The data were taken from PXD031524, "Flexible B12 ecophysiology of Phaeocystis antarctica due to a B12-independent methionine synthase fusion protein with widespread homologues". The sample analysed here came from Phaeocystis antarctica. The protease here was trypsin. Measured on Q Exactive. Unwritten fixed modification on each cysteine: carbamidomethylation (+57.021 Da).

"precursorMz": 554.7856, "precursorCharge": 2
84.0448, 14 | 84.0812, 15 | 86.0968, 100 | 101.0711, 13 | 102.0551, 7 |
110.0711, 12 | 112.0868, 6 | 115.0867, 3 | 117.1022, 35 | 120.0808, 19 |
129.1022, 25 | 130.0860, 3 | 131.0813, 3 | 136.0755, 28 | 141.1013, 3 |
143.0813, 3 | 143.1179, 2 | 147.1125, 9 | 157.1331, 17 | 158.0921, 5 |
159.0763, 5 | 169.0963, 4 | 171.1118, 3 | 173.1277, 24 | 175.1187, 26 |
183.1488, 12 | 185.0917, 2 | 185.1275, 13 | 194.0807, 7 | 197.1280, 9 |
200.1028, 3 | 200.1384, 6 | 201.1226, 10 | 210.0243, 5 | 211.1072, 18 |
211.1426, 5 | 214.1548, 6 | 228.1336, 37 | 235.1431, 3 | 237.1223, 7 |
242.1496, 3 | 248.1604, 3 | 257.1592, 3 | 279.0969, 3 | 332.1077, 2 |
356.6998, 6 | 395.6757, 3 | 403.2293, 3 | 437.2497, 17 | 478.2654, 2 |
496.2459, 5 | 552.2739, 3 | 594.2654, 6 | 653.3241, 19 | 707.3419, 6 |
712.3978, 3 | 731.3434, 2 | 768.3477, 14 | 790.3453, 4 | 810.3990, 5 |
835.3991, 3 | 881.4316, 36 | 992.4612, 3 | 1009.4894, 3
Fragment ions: 175.1187 is y1+ +R | 437.2497 is y3+ +YV | 552.2739 is y4+ +D | 653.3241 is y5+ +T | 768.3477 is y6+ +D | 881.4316 is y7+ +L | 1009.4894 is y8+ +Q | 228.1336 is b2+ +VQ | 158.0921 is y1-NH3+ | 257.1592 is y2-NH3+ | 992.4612 is y8-NH3+ | 496.2459 is y8-H2O++ | 211.1072 is b2-NH3+ | 200.1384 is a2+ | 214.1548 is internal QL-CO | 242.1496 is internal QL | 279.0969 is internal DY | 332.1077 is internal DTD | 84.0448 is immonium Q-NH3 | 86.0968 is immonium L/I | 101.0711 is immonium Q | 112.0868 is immonium R-NH3 | 136.0755 is immonium Y
Proposed sequence: VQLDTDYVR
Reliability: 0.99
Modifications: none
Molecular formula: C48H77N13O17
Matched intensity: 54%
Cleavages seen: 7 of 8
Protein: ABC transporter domain-containing protein (PANT1444_LOCUS18711, A0A7S0NDG4)
Residues: 129-137
Taxon: Phaeocystis antarctica
Neutral mass: 1107.557 Da
Residues whose order the peaks leave open: Y7-V8